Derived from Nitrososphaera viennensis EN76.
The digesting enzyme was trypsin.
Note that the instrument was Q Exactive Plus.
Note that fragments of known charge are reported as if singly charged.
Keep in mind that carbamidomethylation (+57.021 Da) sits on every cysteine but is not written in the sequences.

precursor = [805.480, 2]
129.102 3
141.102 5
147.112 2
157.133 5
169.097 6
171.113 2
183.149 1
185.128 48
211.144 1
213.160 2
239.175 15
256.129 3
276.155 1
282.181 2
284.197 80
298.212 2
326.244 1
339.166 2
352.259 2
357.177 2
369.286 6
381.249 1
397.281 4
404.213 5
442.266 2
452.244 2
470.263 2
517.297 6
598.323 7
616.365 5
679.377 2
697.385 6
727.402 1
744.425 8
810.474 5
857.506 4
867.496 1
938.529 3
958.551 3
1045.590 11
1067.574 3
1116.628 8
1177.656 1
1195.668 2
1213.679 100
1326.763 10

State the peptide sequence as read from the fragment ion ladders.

The 2+ precursor ion, m/z 805.480, has neutral mass 1608.945 Da.

y ions read from the C-terminal end; the starting point is water plus a proton (19.018):
y1 147.112: +128.094 = K
y2 276.155: +129.043 = E
y? 404.213: +128.058 = possibly Q, or A + G (order not shown)
y? 517.297: +113.084 = L/I
y? 616.365: +99.068 = V
y? 744.425: +128.060 = Q
y? 857.506: +113.081 = L/I
y? 958.551: +101.045 = T
y? 1045.590: +87.039 = S
y? 1116.628: +71.038 = A
y? 1213.679: +97.051 = P
y? 1326.763: +113.084 = L/I
From the last y ion to the whole peptide (MH+): 283.19 = a gap that this step does not resolve

b ladder, read from the N-terminal end, beginning with a proton (1.007):
b2 185.128: +184.121 = possibly A + L/I (order not shown)
b3 284.197: +99.069 = V
b4 397.281: +113.084 = L/I

The steps fix {184.121}VLPASTLQVL{128.058}EK, where a mass stands for residues that they leave open. Mass does not tell L from I, so L stands for either.

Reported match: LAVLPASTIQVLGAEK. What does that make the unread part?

- LA: calculated 184.121, observed 184.121
- GA: calculated 128.059, observed 128.058
Its calculated mass is 1608.945 Da, and the precursor gives 1608.945.

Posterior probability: 99%
Fragment assignments:
147.112 y1
276.155 y2
404.213 y4
517.297 y5
616.365 y6
744.425 y7
857.506 y8
958.551 y9
1045.590 y10
1116.628 y11
1213.679 y12
1326.763 y13
185.128 b2
284.197 b3
397.281 b4
129.102 y1-H2O
727.402 y7-NH3
1195.668 y12-H2O
157.133 a2
369.286 a4
141.102 int(PA-CO)
169.097 int(PA)
171.113 int(AV)
183.149 int(LP-CO)
211.144 int(LP)
213.160 int(VL)
256.129 int(PAS)
282.181 int(LPA)
357.177 int(PAST)
381.249 int(AVLP)
442.266 int(TIQV)
470.263 int(PASTI)
598.323 int(PASTIQ)